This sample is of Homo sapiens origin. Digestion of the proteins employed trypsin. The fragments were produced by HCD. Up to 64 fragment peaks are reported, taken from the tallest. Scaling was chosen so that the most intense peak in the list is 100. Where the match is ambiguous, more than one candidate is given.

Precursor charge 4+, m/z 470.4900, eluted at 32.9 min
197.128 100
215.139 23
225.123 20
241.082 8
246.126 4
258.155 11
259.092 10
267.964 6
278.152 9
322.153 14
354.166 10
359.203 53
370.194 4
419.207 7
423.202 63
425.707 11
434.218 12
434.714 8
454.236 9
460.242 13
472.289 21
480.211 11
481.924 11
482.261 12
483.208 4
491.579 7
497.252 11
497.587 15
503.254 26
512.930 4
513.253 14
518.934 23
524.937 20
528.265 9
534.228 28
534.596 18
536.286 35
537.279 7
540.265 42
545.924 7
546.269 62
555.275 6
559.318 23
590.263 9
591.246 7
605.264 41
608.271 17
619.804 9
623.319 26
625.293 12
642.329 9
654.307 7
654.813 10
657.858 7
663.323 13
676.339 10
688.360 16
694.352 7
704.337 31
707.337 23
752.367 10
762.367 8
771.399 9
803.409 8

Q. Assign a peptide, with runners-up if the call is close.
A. ELEELRDKNESLTM(+15.99)R, probability 99%

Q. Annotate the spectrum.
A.
* 215.139 = a2
* 225.123 = b2-H2O
* 258.155 = y2-CH4SO
* 322.153 = y2
* 354.166 = b3-H2O
* 359.203 = y3-CH4SO
* 423.202 = y3
* 434.218 = b7-H2O^2+
* 460.242 = y11^3+
* 472.289 = y4-CH4SO
* 483.208 = b4-H2O
* 503.254 = y12^3+
* 536.286 = y4
* 546.269 = y13^3+
* 555.275 = y9^2+
* 559.318 = y5-CH4SO
* 619.804 = b10-H2O^2+
* 623.319 = y5
* 663.323 = b11-H2O^2+
* 688.360 = y6-CH4SO
* 752.367 = y6

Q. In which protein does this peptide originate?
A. Nuclear mitotic apparatus protein 1 (NUMA1, Q14980), residues 277 to 291.